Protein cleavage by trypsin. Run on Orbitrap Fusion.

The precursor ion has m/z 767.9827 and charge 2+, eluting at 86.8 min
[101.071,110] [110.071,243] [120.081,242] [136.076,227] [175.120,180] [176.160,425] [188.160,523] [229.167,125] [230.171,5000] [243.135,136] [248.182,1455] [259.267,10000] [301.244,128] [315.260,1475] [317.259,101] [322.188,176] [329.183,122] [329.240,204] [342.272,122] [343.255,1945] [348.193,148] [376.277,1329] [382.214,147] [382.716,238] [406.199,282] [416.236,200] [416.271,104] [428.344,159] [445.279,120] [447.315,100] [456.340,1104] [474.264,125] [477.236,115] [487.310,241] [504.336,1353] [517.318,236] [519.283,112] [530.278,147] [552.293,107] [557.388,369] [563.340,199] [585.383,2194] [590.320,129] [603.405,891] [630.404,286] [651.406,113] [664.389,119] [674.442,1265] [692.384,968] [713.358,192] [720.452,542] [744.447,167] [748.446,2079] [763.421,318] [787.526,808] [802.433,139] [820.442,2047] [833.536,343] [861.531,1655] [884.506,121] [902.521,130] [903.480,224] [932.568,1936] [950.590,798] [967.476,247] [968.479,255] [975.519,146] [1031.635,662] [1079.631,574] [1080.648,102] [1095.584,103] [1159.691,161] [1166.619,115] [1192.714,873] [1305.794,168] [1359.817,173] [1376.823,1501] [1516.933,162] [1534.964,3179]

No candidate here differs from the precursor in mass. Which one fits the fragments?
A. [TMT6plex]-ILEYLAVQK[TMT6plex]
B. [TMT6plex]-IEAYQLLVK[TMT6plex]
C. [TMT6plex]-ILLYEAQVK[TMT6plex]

Option: A; peptide: [TMT6plex]-ILEYLAVQK[TMT6plex].

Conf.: very strong, 99%
Peak annotations:
230.171 intact tag
1534.964 prec+
585.383 b3+
748.446 b4+
343.255 b1+
932.568 b6+
861.531 b5+
315.260 a1+
504.336 y2+
376.277 y1+
674.442 y4+
456.340 b2+
603.405 y3+
1192.714 y8+
787.526 y5+
950.590 y6+
1031.635 b7+
1079.631 y7+
720.452 a4+
557.388 a3+
833.536 a5+
406.199 internal LEY
487.310 y2-NH3+
136.076 imm(Y)
1159.691 b8+
428.344 a2+
348.193 internal YLA
477.236 internal EYLA
519.283 internal LEYL
101.071 imm(Q)